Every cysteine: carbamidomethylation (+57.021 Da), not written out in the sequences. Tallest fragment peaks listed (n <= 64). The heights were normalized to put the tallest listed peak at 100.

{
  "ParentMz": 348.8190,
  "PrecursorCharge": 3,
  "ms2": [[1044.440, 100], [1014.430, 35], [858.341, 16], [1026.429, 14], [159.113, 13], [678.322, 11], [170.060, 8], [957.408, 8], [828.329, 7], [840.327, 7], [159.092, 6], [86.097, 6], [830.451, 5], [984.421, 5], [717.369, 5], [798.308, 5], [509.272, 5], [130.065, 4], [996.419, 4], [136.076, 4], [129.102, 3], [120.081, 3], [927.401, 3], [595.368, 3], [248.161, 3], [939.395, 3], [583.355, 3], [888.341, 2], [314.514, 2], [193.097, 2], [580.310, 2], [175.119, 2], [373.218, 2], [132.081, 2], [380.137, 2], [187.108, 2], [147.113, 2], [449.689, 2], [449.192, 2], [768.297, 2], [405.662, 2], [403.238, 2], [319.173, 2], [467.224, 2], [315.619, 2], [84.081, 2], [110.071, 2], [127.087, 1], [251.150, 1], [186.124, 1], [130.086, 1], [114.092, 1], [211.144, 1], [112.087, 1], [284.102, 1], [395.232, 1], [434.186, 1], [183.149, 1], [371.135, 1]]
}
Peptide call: SVVEWSGSR + a calcium ion in place of two protons (+37.947 Da) (site open) 0.90
Interpreted peaks: precursor = 1044.440; y7 = 858.341; a2 = 159.113; y8 = 957.408; y7-H2O = 840.327; immonium W = 159.092; y8-H2O = 939.395; y1 = 175.119; y6++ = 380.137; b2 = 187.108; y3 = 319.173; immonium R-NH3 = 112.087; y6-H2O++ = 371.135

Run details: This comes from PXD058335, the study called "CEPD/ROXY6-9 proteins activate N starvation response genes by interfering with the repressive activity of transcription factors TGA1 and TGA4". Sample: Arabidopsis thaliana. Sample conditions: strain: Col-0; material: root; treatment: biotin 150 µM, 1 h; extract: streptavidin pull-down of biotinylated proteins. Digestion was done with trypsin. The measurements were made on Q Exactive HF. Fragments with a clear isotope pattern were recalculated as singly charged ions.